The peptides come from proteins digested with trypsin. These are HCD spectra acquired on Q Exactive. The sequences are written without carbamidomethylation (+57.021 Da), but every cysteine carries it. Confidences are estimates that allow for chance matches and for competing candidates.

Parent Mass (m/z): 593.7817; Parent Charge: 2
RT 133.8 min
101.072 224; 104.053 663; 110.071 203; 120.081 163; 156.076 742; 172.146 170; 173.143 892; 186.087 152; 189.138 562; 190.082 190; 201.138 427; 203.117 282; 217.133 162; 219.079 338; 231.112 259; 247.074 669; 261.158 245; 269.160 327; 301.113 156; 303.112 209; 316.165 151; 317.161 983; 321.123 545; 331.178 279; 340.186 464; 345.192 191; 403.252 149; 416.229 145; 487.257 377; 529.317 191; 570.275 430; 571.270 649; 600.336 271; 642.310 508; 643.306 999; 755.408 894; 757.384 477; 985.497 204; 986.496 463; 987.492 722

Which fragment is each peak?
y1: 156.076
y2: 269.160
y3: 416.229
y4: 529.317
y6: 755.408
b2: 247.074
a2: 219.079
DGQ internal: 301.113
PEL internal: 340.186
PELF internal: 487.257
PELFI internal: 600.336
immonium Q: 101.072
immonium M: 104.053
immonium H: 110.071
immonium F: 120.081

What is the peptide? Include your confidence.
MDGQPELFIH, probability 99%

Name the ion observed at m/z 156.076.
Identity of m/z 156.076: y1 - the last residue (H), charge 1+.

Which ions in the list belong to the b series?
b2.

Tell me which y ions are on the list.
y1, y2, y3, y4 and y6.